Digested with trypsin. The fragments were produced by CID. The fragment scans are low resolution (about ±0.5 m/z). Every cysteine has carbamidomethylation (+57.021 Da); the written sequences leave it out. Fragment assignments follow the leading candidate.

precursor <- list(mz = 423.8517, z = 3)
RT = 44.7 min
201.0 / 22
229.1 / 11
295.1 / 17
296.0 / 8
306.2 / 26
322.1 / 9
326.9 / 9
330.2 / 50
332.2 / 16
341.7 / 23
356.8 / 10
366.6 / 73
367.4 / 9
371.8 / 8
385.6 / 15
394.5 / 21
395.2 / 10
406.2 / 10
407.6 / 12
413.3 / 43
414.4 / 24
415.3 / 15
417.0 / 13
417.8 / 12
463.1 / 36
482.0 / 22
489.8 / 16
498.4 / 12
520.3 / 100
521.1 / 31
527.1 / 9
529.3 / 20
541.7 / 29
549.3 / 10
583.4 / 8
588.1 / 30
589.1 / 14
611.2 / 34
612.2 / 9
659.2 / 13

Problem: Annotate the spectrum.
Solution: [(322.1, "y2+"), (482.0, "y3+"), (611.2, "y4+"), (341.7, "y5++"), (463.1, "y7++"), (527.1, "y8++"), (588.1, "b5+"), (659.2, "b6+"), (330.2, "b6++"), (394.5, "b7++"), (589.1, "b5+ iso1"), (612.2, "y4+ iso1")]

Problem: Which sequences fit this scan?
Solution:
1) SEEELAECFR (almost certain, 99%)

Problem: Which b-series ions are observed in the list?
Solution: b5, b6 and b7.

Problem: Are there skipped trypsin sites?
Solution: None.

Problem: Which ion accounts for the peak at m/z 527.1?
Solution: Peak at m/z 527.1, assigned y8++: the last 8 residues (EELAECFR), charge 2+.

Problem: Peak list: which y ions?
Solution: y2, y3, y4, y5, y7 and y8.